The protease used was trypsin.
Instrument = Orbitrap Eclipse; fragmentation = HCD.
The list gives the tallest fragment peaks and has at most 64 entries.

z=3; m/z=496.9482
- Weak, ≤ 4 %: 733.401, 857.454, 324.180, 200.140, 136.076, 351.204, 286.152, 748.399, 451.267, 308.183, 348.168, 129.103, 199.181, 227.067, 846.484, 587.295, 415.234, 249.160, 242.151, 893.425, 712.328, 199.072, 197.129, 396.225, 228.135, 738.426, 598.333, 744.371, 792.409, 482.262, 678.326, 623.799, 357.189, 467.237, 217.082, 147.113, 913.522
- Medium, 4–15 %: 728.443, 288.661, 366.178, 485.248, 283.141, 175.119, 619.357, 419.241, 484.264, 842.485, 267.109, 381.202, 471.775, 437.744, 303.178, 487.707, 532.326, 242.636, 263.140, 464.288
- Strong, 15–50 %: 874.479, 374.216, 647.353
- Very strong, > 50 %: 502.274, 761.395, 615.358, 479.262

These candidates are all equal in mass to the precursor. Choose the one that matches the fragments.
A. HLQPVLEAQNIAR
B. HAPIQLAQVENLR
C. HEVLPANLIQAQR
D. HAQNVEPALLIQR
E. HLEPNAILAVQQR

C, i.e. HEVLPANLIQAQR. Ion types: b and y; matched: 1 for A, 4 for B, 19 for C, 2 for D and 2 for E.

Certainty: 99%
Fragment annotation: 175.119 y1 | 303.178 y2 | 374.216 y3 | 502.274 y4 | 615.358 y5 | 308.183 y5 2+ | 728.443 y6 | 842.485 y7 | 913.522 y8 | 267.109 b2 | 366.178 b3 | 479.262 b4 | 288.661 b5 2+ | 647.353 b6 | 324.180 b6 2+ | 761.395 b7 | 381.202 b7 2+ | 874.479 b8 | 437.744 b8 2+ | 286.152 y2-NH3 | 357.189 y3-NH3 | 484.264 y4-H2O | 485.248 y4-NH3 | 598.333 y5-NH3 | 348.168 b3-H2O | 744.371 b7-NH3 | 857.454 b8-NH3 | 451.267 a4 | 619.357 a6 | 733.401 a7 | 846.484 a8 | 200.140 internal NL-CO | 228.135 internal NL | 242.151 internal IQ | 283.141 internal PAN | 396.225 internal LPAN